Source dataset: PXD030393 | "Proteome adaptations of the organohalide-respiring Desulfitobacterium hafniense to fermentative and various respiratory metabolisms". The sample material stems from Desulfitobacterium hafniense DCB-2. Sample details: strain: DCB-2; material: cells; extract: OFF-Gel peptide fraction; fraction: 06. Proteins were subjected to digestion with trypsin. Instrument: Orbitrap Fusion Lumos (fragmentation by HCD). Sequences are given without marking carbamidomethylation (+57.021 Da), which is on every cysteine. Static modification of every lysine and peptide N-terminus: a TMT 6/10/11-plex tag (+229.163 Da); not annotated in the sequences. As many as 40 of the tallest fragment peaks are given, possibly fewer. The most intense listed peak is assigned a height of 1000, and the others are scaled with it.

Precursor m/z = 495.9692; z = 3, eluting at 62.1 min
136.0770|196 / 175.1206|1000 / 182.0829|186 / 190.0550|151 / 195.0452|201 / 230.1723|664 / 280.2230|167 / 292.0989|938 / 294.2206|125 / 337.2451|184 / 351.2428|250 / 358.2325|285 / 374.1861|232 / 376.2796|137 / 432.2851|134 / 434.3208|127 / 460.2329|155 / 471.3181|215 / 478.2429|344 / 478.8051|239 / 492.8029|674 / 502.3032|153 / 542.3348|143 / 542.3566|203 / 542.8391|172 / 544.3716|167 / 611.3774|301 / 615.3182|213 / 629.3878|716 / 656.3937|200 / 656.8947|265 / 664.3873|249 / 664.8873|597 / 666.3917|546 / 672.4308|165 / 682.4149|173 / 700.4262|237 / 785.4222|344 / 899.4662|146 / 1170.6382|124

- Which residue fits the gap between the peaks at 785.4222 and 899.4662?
  They sit 114.0440 apart, and that matches asparagine (N) (residue mass 114.0429).

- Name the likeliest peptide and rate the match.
  KNPGEVLDR [very high]

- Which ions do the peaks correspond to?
  m/z 175.1206: y1
m/z 492.8029: b5²⁺
m/z 230.1723: tag ion
m/z 785.4222: y7
m/z 656.8947: b8²⁺ 13C
m/z 351.2428: b2²⁺
m/z 656.3937: b8²⁺
m/z 542.8391: b6²⁺ 13C
m/z 502.3032: y4
m/z 899.4662: y8
m/z 542.3348: b6²⁺
m/z 294.2206: b1²⁺

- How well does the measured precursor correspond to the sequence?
  Using the theoretical m/z of 495.9645, one obtains an error of +9.5 ppm.

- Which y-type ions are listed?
  y1, y4, y7 and y8.